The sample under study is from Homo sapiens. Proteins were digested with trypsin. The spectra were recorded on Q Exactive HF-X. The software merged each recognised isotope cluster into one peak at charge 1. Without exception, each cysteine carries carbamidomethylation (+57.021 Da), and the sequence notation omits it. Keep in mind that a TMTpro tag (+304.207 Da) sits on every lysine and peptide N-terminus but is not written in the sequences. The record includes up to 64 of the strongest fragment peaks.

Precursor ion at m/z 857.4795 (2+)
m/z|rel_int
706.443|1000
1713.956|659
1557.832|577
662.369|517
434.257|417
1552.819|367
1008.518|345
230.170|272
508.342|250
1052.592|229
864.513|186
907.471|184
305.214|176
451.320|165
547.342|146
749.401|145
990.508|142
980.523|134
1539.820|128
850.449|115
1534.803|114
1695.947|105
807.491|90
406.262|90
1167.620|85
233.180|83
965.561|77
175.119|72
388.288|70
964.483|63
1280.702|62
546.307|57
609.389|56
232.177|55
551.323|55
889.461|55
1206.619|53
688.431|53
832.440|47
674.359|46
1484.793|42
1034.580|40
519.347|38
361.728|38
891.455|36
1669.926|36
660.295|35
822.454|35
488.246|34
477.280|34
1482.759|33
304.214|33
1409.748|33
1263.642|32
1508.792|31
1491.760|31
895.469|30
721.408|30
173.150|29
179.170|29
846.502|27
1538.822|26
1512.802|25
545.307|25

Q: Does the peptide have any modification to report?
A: No, none to report.

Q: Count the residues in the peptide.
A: The peptide is 11 residues long.

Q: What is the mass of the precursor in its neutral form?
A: 1712.944 Da, the result of (m/z minus 1.00728) times 2.

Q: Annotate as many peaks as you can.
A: cleaved tag 305.214 | a1 406.262 | b1 434.257 | y1 451.320 | y2 508.342 | a2 519.347 | b2 547.342 | y3 609.389 | b3 662.369 | y4-18 688.431 | y4 706.443 | a4 721.408 | b4 749.401 | y5 807.491 | a5 822.454 | b5-18 832.440 | y6-18 846.502 | b5 850.449 | y6 864.513 | b6-18 889.461 | b6 907.471 | y7 965.561 | a7 980.523 | b7-18 990.508 | b7 1008.518 | y8-18 1034.580 | y8 1052.592 | y9 1167.620 | b9 1206.619 | b10 1263.642 | y10 1280.702 | p 1713.956

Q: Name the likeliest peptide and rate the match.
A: ELDSTGTPTGK, very strong, 99%

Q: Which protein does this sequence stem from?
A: Cadherin-5 (CDH5, P33151), residues 449 to 459.

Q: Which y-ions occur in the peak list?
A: y1, y2, y3, y4, y5, y6, y7, y8, y9 and y10.